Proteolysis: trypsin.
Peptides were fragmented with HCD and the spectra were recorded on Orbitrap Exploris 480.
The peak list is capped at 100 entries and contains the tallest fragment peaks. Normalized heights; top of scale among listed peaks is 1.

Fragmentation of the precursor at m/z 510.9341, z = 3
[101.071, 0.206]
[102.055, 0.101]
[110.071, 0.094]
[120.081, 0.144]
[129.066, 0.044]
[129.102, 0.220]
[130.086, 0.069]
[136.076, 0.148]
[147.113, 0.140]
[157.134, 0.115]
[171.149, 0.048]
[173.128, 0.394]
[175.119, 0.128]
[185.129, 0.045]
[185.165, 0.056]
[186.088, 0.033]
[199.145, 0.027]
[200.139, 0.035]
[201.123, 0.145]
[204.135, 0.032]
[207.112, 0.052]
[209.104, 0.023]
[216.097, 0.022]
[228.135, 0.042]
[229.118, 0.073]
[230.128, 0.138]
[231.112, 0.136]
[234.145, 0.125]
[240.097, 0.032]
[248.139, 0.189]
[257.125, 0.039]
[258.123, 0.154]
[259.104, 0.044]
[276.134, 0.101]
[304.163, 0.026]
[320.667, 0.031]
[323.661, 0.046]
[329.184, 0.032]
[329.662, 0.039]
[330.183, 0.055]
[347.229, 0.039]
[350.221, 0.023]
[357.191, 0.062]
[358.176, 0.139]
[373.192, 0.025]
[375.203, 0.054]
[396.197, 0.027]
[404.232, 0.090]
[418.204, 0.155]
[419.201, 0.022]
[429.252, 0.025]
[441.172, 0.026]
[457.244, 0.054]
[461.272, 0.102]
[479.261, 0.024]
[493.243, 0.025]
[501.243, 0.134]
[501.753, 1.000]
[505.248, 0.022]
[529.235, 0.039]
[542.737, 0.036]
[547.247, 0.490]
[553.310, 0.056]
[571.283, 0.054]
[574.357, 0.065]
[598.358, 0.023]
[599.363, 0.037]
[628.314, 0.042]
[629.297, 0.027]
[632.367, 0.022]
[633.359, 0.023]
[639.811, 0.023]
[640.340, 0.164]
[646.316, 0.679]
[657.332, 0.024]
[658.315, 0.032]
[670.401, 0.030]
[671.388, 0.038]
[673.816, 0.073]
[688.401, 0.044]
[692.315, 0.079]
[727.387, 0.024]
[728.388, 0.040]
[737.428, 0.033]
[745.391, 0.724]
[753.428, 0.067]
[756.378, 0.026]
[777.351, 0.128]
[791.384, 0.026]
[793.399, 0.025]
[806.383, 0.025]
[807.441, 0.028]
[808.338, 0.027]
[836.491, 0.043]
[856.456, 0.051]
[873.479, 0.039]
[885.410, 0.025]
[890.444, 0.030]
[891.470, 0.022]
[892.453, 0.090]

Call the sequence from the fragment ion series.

The precursor ion at m/z 510.9341 carries charge 3+, so its neutral mass is 1529.780 Da.

y series read C-terminus first; origin at water plus a proton (19.018):
y1 147.113: +128.095 = K
y2 234.145: +87.032 = S
y3 347.229: +113.084 = L/I
y4 461.272: +114.043 = N
y5 574.357: +113.085 = L/I
y6 688.401: +114.044 = N
y8 873.479: +185.078 = a mass that would fit A + N, or G + Q
Remainder from the last y ion to MH+: 657.31 = residues left unassigned

Reading the b ions from the N-terminus, with a proton (1.007) as the start:
b2 201.123: +200.116 = a mass that would fit L/I + S, or T + V
b3 329.184: +128.061 = Q
b4 457.244: +128.060 = Q
b5 571.283: +114.039 = N
b6 658.315: +87.032 = S

That gives [200.116 Da]QQNS[185.078 Da]NLNLSK; these steps do not settle the rest. Mass does not tell L from I, so L stands for either.

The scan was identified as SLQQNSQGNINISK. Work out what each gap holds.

SL weighs 200.116, for the gap of 200.116.
QG weighs 185.080, for the gap of 185.078.
Peptide mass: 1529.780 Da (calculated).

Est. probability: 0.99
Annotated peaks:
  101.071 imm(Q)
  129.102 y1-H2O
  130.086 y1-NH3
  147.113 y1
  173.128 a2
  201.123 b2
  234.145 y2
  329.184 b3
  347.229 y3
  457.244 b4
  461.272 y4
  571.283 b5
  574.357 y5
  657.332 y12-NH3++
  658.315 b6
  688.401 y6
  728.388 y7-NH3
  856.456 y8-NH3
  873.479 y8
Probable co-eluting peptide: QFVVENER (2+, m/z 510.76): y1 175.119, b2 276.134, y2 304.163, b3 375.203, y3 418.204, y4 547.247, y5 646.316, y7 892.453